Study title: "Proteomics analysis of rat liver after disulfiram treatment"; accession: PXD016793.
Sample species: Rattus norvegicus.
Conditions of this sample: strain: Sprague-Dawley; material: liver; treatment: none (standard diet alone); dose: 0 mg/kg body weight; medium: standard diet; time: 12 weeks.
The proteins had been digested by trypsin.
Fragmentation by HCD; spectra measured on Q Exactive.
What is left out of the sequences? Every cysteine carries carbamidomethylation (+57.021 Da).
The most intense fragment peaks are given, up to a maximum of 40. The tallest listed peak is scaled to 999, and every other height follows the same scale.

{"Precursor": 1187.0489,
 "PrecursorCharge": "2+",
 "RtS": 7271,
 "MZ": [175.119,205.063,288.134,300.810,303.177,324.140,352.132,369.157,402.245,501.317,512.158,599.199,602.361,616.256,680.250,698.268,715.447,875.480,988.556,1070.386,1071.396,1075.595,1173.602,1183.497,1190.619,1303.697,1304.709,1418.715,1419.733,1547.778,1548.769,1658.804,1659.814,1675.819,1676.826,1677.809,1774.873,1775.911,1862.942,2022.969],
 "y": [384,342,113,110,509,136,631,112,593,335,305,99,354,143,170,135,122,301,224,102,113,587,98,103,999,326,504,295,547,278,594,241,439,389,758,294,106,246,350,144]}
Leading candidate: M[Oxidation]GFCSVQEDIN[Deamidated]SLCLTVVQR [99%]
Modifications: oxidation on M1 and deamidation on N11 | Formula: C98H161N27O35S3 | Precursor mass error: +0.9 ppm | Matched intensity: 80% | Bonds covered: 18 of 19 | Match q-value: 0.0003 | Residues whose order the peaks leave open: M1-G2
What each peak is: y1 175.119; y2 303.177; y3 402.245; y4 501.317; y5 602.361; y6 715.447; y7 875.480; y8 988.556; y9 1075.595; y10 1190.619; y11 1303.697; y12 1418.715; y13 1547.778; y14 1675.819; y15 1774.873; b2 205.063; b3 352.132; b4 512.158; b5 599.199; b6 698.268; b9 1070.386; b10 1183.497; y10-NH3 1173.602; y14-NH3 1658.804; b3-CH4SO 288.134; b6-H2O 680.250; a3 324.140; b9 iso1 1071.396; y11 iso1 1304.709; y14-NH3 iso1 1659.814; y14 iso1 1676.826